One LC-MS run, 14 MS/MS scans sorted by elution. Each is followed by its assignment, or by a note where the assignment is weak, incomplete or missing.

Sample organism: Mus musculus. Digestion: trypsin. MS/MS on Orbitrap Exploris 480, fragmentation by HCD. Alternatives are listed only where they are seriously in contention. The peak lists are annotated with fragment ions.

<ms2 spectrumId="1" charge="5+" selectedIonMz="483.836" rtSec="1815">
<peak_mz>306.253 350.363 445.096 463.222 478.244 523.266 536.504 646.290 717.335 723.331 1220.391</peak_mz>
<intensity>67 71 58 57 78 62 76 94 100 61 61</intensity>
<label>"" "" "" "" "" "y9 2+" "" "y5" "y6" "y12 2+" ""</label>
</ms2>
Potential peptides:
  GTVQTEEKPREDSQLASM[+15.9949]QHK (toss-up)
Measured neutral mass: 2414.144 Da

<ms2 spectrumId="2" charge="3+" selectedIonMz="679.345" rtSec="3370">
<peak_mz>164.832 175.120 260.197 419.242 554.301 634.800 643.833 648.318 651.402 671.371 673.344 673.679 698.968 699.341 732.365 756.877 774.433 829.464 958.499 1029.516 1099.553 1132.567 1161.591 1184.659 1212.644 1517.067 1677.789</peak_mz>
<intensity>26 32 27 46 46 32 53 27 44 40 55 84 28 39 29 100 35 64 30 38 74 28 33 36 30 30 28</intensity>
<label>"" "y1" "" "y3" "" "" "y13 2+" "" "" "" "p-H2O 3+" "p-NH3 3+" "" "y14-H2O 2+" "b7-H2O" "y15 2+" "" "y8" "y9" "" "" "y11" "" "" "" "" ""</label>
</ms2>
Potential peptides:
  QPIGQPEGPSSEGPGAKPFR (very likely)
Modified residues: none | Matched intensity: 49% | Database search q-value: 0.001 | Species: Mus musculus | Measured neutral mass: 2035.013 Da | Residues the ladder does not order: Q1-Q5, P6-E7, G8-P9, G13-K17, P18-F19

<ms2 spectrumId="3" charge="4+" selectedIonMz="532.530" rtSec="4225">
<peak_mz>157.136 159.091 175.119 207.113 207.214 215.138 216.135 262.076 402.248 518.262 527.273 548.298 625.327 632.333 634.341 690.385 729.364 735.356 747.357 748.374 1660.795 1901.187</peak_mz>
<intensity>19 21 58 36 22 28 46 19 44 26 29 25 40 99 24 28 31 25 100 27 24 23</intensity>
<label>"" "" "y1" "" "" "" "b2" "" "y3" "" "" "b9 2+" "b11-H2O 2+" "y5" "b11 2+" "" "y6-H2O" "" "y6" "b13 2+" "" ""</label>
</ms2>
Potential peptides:
  SKPLFHHFTTAIDTENIR (very likely)
Modified residues: none | Matched intensity: 62% | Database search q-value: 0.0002 | Species: Mus musculus | Measured neutral mass: 2126.091 Da | Residues the ladder does not order: S1-K2, P3-T9, T10-A11, T14-E15, N16-I17

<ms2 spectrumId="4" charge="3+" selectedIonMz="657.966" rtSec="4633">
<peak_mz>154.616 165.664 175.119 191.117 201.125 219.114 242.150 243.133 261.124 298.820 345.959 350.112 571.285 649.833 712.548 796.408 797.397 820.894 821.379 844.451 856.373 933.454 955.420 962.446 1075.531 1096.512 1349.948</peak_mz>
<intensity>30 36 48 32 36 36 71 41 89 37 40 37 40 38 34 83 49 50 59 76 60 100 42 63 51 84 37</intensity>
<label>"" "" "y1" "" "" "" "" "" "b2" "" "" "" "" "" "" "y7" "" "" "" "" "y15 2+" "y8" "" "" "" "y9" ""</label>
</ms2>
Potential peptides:
  [+42.0106]-AFASEDNVYHSSNAVYR (very likely)
Modified residues: acetylation on the N-terminus | Matched intensity: 33% | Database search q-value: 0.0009 | Species: Mus musculus | Measured neutral mass: 1970.876 Da | Residues the ladder does not order: A1-F2, A3-V8, S11-Y16

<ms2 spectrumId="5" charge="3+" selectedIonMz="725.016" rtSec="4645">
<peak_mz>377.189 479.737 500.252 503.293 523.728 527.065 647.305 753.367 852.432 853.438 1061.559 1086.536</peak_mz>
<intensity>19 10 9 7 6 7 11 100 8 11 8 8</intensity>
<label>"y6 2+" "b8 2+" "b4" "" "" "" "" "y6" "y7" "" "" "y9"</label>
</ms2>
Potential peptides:
  RLDDKNTDESFVPGYNFR (very likely)
Modified residues: none | Matched intensity: 75% | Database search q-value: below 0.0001 | Species: Mus musculus | Measured neutral mass: 2172.026 Da | Residues the ladder does not order: R1-D4, K5-D8, S10-F11, P13-R18

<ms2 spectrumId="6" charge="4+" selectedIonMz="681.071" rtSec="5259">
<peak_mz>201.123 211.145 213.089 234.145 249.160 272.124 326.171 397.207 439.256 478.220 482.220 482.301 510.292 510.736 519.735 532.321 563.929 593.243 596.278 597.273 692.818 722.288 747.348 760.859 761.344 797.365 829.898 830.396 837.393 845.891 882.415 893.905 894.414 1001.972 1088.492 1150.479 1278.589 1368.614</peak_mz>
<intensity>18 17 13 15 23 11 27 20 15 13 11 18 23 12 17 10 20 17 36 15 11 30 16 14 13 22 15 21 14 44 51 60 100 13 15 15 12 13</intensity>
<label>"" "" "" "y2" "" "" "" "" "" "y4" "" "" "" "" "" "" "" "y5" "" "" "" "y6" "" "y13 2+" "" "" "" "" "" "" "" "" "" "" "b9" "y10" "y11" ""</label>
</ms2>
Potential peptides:
  NVKFPEEDEILEKDEALEDEDSK (very likely)
Modified residues: none | Matched intensity: 16% | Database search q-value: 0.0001 | Species: Mus musculus | Measured neutral mass: 2720.255 Da | Residues the ladder does not order: N1-E9, L11-E12, D14-L17, E20-D21, S22-K23

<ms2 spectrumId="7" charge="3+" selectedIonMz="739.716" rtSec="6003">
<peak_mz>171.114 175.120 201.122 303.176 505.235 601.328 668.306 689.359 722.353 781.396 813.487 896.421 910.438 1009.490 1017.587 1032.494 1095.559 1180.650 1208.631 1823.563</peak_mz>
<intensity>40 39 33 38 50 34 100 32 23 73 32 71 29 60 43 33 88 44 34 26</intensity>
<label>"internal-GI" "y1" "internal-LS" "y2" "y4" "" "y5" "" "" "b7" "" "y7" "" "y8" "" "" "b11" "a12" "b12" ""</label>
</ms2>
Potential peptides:
  IIASHQMLSGGIIDIYSDQR (very likely)
Modified residues: none | Matched intensity: 73% | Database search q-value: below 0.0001 | Species: Mus musculus | Measured neutral mass: 2216.126 Da | Residues the ladder does not order: I1-M7, L8-G11, D14-I15, S17-D18

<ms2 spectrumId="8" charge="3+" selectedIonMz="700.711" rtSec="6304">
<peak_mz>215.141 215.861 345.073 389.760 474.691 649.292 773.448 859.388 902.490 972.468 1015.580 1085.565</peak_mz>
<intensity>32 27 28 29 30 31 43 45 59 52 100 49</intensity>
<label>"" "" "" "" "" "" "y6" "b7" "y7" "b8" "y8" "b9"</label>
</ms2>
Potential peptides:
  KEESEQQLILELEDLRK (very likely)
Modified residues: none | Matched intensity: 66% | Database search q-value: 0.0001 | Species: Mus musculus | Measured neutral mass: 2099.111 Da | Residues the ladder does not order: K1-Q7, L12-K17

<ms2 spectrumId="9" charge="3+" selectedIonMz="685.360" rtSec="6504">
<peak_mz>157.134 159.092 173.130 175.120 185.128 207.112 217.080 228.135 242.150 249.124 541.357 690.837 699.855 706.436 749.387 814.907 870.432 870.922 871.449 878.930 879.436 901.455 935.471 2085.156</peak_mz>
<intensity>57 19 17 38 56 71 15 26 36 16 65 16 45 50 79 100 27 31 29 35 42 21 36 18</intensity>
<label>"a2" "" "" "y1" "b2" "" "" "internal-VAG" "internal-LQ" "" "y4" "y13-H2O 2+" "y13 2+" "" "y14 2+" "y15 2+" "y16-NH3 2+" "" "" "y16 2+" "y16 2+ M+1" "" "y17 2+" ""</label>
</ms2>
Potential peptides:
  ALLQMVEVAGAAEDDPLRR (very likely)
Modified residues: none | Matched intensity: 70% | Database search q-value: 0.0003 | Species: Mus musculus | Measured neutral mass: 2053.058 Da | Residues the ladder does not order: A1-L2, E7-D15, P16-R18

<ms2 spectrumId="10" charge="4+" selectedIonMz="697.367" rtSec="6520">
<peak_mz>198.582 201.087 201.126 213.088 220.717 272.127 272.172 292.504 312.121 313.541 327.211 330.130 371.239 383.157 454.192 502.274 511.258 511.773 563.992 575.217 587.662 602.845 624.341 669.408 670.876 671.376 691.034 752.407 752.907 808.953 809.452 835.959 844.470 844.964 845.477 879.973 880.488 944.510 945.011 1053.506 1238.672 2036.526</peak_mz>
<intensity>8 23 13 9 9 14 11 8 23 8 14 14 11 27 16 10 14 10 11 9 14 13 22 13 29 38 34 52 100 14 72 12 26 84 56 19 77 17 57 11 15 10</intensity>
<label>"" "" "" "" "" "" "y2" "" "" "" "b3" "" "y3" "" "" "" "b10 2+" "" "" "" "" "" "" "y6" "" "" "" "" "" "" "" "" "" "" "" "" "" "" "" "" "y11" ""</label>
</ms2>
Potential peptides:
  RAVPPNNSNAAEVDLPTEELQGLVPR (toss-up)
Measured neutral mass: 2785.439 Da

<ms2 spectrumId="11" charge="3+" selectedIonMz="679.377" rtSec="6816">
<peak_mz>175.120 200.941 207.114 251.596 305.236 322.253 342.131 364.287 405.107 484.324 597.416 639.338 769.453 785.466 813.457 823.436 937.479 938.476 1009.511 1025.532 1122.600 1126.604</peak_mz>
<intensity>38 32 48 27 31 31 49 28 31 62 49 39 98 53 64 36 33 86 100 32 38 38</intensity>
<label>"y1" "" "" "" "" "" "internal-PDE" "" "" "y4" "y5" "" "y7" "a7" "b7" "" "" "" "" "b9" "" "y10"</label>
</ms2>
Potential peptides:
  RNQLSTLPDELGDLPLVR (very likely)
Modified residues: none | Matched intensity: 46% | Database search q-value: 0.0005 | Measured neutral mass: 2035.109 Da | Residues the ladder does not order: R1-L7, E10-L11, G12-D13, P15-V17

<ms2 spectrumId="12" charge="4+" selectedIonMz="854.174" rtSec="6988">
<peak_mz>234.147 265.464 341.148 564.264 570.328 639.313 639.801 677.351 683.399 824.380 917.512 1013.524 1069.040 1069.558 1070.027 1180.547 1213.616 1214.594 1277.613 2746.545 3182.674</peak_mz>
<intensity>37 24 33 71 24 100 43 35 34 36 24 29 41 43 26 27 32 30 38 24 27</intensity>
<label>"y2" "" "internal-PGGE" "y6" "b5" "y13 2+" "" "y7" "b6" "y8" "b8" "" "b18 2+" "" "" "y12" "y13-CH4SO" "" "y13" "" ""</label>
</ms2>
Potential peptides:
  LVDKNIFSFYLNRDPEGQPGGELM[+15.9949]LGGTDSK (very likely)
Modified residues: oxidation on M24 | Matched intensity: 69% | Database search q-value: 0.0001 | Measured neutral mass: 3412.667 Da | Residues the ladder does not order: L1-N5, F7-S8, F9-Q18, G20-L23, G26-D29, S30-K31

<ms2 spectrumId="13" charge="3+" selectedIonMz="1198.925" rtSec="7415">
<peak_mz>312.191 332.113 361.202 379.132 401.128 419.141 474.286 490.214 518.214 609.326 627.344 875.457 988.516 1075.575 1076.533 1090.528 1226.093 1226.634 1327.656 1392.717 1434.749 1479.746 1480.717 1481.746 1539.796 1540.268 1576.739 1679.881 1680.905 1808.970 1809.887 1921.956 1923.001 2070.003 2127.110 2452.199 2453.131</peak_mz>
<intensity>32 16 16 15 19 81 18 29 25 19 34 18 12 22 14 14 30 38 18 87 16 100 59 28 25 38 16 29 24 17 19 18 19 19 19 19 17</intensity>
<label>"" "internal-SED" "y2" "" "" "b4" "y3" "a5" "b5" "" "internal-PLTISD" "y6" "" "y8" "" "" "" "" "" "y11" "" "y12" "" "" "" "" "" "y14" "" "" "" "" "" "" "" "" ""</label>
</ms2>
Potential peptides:
  SSEDVPLTISDPDLGFLETVSPGYSIHTYLWR (very likely)
Modified residues: none | Matched intensity: 46% | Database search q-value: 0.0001 | Species: Mus musculus | Measured neutral mass: 3593.753 Da | Residues the ladder does not order: S1-D4, P6-E18, T19-V20, P22-Y24, S25-I26, H27-Y29, W31-R32

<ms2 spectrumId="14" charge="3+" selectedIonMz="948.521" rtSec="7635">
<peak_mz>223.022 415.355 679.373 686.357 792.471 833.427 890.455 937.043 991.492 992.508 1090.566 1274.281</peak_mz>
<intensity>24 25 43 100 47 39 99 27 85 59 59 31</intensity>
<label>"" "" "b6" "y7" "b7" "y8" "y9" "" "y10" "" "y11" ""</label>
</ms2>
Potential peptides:
  ISHEVLLPVLGFLTSFVTGFPSGAQAR (very likely)
Modified residues: none | Matched intensity: 74% | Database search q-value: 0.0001 | Species: Mus musculus | Measured neutral mass: 2842.541 Da | Residues the ladder does not order: I1-L6, P8-F16, P21-R27